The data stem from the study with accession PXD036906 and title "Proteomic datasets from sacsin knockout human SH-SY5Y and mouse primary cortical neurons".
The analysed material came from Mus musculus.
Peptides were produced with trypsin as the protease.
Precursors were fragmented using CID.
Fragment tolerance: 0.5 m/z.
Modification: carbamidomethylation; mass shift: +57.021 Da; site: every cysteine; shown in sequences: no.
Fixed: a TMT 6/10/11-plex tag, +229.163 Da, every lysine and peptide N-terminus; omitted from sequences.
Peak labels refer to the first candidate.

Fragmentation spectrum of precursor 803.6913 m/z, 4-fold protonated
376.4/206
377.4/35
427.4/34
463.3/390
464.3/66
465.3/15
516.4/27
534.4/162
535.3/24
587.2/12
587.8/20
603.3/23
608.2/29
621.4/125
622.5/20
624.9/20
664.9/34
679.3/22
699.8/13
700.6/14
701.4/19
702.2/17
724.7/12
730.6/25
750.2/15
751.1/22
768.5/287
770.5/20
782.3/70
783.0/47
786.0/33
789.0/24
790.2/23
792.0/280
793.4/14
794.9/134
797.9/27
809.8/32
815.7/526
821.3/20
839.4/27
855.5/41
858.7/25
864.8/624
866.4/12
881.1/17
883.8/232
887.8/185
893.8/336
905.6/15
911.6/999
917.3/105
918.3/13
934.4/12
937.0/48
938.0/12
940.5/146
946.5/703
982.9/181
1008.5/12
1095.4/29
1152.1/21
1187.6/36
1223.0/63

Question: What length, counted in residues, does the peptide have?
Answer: The peptide is 25 residues long.

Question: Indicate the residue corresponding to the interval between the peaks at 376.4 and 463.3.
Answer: Peak-to-peak difference 86.9; matches serine (S), residue mass 87.0.

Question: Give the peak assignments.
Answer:
* 376.4 = y1 +K
* 463.3 = y2 +S
* 534.4 = y3 +A
* 621.4 = y4 +S
* 768.5 = y5 +F
* 883.8 = b13^2+
* 516.4 = y3-18
* 603.3 = y4-18
* 982.9 = y14^2+ or b15^2+
* 377.4 = y1 isotope
* 464.3 = y2 isotope
* 535.3 = y3 isotope
* 622.5 = y4 isotope

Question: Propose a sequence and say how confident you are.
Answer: GAIVTVSSGSCCKPTPQLAAFSASK (confidence 99%)